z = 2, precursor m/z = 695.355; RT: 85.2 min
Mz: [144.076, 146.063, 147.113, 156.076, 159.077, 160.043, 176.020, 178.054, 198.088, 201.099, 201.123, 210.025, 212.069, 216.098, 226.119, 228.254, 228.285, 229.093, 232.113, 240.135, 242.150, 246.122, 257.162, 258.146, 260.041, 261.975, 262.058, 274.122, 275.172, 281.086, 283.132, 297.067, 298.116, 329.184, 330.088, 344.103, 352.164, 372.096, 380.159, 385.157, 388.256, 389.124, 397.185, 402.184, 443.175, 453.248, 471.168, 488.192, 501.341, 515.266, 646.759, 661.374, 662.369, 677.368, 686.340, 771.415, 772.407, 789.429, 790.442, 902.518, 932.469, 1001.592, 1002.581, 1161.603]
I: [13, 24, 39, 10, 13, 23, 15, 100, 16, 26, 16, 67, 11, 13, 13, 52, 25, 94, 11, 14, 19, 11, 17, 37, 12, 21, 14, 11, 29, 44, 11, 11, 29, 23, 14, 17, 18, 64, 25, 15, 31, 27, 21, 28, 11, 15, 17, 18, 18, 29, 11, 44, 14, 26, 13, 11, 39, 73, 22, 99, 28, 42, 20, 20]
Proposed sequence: [Carbamidomethyl]-NGC[Carbamidomethyl]VIQC[Carbamidomethyl]LLQK
How sure: 40%
Neutral mass: 1388.695 Da
Identified fragments: a1 (144.076); y1 (147.113); a2 (201.099); b2-NH3 (212.069); b2 (229.093); IQ internal (242.150); y2-H2O (257.162); y2-NH3 (258.146); C[Carbamidomethyl]L internal (274.122); y2 (275.172); b3-NH3 (372.096); y3 (388.256); b3 (389.124); IQC[Carbamidomethyl] internal (402.184); b4-NH3 (471.168); b4 (488.192); y4 (501.341); IQC[Carbamidomethyl]L internal (515.266); y5 (661.374); parent-H2O²⁺ (686.340); y6-NH3 (772.407); y6 (789.429); y7 (902.518); y8 (1001.592); y9 (1161.603)

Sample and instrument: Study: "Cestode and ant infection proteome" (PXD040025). The sample was prepared from Temnothorax nylanderi. Proteins were cut into peptides with trypsin. Instrument = Q Exactive HF; fragmentation = HCD.